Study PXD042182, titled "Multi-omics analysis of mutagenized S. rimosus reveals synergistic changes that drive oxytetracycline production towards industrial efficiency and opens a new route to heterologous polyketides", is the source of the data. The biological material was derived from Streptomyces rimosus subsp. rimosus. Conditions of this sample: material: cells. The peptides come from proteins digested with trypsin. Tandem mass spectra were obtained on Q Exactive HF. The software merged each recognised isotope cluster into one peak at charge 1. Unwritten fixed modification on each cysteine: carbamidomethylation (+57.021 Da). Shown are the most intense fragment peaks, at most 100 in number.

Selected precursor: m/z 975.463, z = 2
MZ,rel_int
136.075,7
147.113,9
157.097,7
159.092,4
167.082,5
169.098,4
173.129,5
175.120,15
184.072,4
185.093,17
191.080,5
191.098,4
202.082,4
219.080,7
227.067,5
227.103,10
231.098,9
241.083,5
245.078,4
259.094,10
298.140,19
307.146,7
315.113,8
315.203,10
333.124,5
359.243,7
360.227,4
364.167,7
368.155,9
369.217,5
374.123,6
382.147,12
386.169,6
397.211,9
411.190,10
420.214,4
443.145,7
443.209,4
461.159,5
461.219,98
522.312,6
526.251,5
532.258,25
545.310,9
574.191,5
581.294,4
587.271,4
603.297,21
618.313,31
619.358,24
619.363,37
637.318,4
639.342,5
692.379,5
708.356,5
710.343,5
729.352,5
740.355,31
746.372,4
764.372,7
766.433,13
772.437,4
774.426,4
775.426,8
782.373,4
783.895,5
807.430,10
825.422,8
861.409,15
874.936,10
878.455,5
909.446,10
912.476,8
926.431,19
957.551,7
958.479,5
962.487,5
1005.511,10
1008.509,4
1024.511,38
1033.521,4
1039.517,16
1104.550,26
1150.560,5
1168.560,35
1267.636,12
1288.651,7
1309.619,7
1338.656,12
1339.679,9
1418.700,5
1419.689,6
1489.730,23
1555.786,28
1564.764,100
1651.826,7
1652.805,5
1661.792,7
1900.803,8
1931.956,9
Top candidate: GGSPSPEAVELWHAAPGCK
Confidence in the match: almost certain
Modified residues: only the fixed ones | Formula: C85H128N24O27S | Calculated monoisotopic mass: 1948.9101 Da | Share of listed intensity explained: 54% | From protein: Dihydroxy-acid dehydratase (ilvD, A0ABY3Z167) | Location: 382-400 | Neutral mass: 1948.911 Da
Fragment matches:
y_1 147.113
internal SP-CO 157.097
imm(W) 159.092
internal SP-H2O 167.082
internal AP 169.098
b_3-H2O 184.072
internal SP 185.093
b_3 202.082
internal PE 227.103
internal PEA 298.140
y_2 307.146
internal PGC 315.113
y_3 364.167
b_5-H2O 368.155
b_5 386.169
internal PEAV 397.211
internal PSPE 411.190
y_4-H2O 443.209
y_4 461.219
internal PEAVE 526.251
y_5 532.258
internal PSPEAV 581.294
y_6 603.297
internal PEAVEL 639.342
y_7 740.355
b_9-H2O 764.372
b_9 782.373
y_16++ 874.936
y_17-H2O++ 909.446
y_8 926.431
b_11 1024.511
y_9 1039.517
y_10-H2O 1150.560
y_10 1168.560
y_11 1267.636
y_12 1338.656
b_15 1489.730
y_14 1564.764